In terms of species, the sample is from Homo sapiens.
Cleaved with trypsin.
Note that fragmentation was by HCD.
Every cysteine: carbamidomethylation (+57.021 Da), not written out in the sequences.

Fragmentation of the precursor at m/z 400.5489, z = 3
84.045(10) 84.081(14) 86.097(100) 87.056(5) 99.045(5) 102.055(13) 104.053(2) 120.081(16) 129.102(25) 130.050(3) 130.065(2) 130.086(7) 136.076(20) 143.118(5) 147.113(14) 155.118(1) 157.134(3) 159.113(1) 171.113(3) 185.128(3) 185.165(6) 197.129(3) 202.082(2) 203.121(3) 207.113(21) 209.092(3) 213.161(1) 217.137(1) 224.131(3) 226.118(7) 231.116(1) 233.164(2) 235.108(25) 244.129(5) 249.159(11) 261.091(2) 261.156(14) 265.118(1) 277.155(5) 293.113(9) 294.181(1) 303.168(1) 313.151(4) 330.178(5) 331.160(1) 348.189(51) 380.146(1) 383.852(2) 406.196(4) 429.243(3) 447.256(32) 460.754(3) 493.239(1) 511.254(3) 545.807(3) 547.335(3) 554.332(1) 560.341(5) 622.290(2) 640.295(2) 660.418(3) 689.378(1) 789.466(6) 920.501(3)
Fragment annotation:
- 147.113: y1 +K
- 261.156: y2 +N
- 447.256: y4 +VS
- 224.131: y4^2
- 560.341: y5 +I
- 689.378: y6 +E
- 235.108: b2 +SF
- 348.189: b3 +L
- 511.254: b4 +Y
- 640.295: b5 +E
- 129.102: y1-H2O
- 130.086: y1-NH3
- 244.129: y2-NH3
- 331.160: y3-NH3
- 429.243: y4-H2O
- 330.178: b3-H2O
- 493.239: b4-H2O
- 622.290: b5-H2O
- 207.113: a2
- 185.165: int. IV-CO
- 202.082: int. SN
- 213.161: int. IV
- 249.159: int. LY-CO
- 265.118: int. YE-CO
- 277.155: int. LY
- 293.113: int. YE
- 406.196: int. LYE
- 84.045: Imm-E-H2O
- 84.081: Imm-K-NH3
- 86.097: Imm-L/I
- 87.056: Imm-N
- 102.055: Imm-E
- 120.081: Imm-F
- 136.076: Imm-Y
Proposed sequence: SFLYEIVSNK
How sure: 0.99
Theoretical neutral mass: 1198.6234 Da | Error: +1.2 ppm | Explained intensity: 84% | Protein match: Deoxynucleoside triphosphate triphosphohydrolase SAMHD1 (SAMHD1, Q9Y3Z3) | Species: Homo sapiens | Residues the ladder does not order: S1-F2, V7-S8